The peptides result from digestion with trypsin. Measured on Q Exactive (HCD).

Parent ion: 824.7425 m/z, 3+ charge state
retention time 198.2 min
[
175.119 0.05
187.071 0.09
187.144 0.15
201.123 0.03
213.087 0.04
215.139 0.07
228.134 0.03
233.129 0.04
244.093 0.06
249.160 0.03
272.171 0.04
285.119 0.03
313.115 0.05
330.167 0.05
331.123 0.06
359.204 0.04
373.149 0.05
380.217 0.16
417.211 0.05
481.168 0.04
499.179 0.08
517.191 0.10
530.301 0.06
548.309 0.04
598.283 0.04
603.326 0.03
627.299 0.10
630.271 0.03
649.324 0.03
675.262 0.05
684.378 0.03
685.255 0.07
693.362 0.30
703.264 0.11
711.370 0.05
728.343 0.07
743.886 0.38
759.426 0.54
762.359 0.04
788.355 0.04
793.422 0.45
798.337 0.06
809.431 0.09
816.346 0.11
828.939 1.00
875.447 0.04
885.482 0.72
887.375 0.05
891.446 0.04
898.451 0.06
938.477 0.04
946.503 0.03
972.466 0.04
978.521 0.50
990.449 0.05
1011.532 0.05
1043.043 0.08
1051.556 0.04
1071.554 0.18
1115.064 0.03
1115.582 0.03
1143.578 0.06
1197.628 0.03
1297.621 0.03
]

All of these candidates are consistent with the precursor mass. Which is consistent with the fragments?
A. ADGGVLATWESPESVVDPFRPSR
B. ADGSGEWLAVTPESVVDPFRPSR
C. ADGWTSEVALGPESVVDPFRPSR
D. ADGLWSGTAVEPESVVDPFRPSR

Which one? B, ADGSGEWLAVTPESVVDPFRPSR. Per candidate, the matched b and y ions number 9 for A, 20 for B, 9 for C and 10 for D.

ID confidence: 99%
Peak annotations: y1 175.119, y3 359.204, y6 759.426, y6++ 380.217, y12++ 693.362, y13++ 743.886, y14++ 793.422, y15++ 828.939, y16++ 885.482, y17++ 978.521, y18++ 1043.043, y19++ 1071.554, y20++ 1115.064, y21++ 1143.578, b2 187.071, b3 244.093, b4 331.123, b6 517.191, b7 703.264, b8 816.346, b4-H2O 313.115, b6-H2O 499.179, b7-H2O 685.255, b8-H2O 798.337, a8 788.355, int(VT) 201.123, int(DP) 213.087, int(GEW) 373.149, int(PESVVD) 627.299